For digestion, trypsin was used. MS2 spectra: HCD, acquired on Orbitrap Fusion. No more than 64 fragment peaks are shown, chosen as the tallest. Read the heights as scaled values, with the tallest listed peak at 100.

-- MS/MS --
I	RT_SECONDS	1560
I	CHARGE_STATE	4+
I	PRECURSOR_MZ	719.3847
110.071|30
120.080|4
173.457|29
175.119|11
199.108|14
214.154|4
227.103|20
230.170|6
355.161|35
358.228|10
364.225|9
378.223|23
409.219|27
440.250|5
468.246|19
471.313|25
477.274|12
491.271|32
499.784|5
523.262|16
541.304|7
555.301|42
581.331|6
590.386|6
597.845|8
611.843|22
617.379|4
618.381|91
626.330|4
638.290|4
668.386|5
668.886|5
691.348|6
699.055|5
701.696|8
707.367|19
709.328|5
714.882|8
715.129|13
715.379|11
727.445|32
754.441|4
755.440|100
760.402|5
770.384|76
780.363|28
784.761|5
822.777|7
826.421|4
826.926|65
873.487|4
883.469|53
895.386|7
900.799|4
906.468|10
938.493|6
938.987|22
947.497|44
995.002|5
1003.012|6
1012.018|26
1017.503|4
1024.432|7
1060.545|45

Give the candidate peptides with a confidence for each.
* [TMT6plex]-QLFHPEQLITGK[TMT6plex]EDAAN[Deamidated]NYAR [95%]
* [TMT6plex]-QLFHPEQLITGK[TMT6plex]EDAANN[Deamidated]YAR [5%]
Same sequence; the site is what is uncertain.

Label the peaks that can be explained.
ion	m/z
imm(H)	110.071
imm(F)	120.080
y1	175.119
internal PE-CO	199.108
internal PE	227.103
intact tag	230.170
internal PEQ	355.161
b1	358.228
b4++	378.223
y3	409.219
internal PEQL	468.246
b2	471.313
b6++	491.271
y4	523.262
b7++	555.301
internal PEQLI	581.331
a3	590.386
b8++	611.843
b3	618.381
y5	638.290
b9++	668.386
b9++ iso1	668.886
y10++	691.348
b14+++	699.055
y17+++	707.367
y6	709.328
parent-H2O++++	714.882
parent-NH3++++	715.129
parent-NH3++++ iso1	715.379
a4	727.445
b4	755.440
y12++	770.384
y7	780.363
b17+++	784.761
b18+++	822.777
y13++	826.926
y14++	883.469
y8	895.386
b20+++	900.799
y15-H2O++	938.493
y15-NH3++	938.987
y15++	947.497
y16-H2O++	1003.012
y16++	1012.018
y9	1024.432
y17++	1060.545

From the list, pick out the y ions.
y1, y3, y4, y5, y6, y7, y8, y9, y10, y12, y13, y14, y15, y16 and y17.

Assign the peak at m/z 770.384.
The signal at m/z 770.384 is annotated y12++: the last 12 residues (TGKEDAANNYAR), charge 2+.

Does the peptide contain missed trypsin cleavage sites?
Yes: after K12 (1 in all).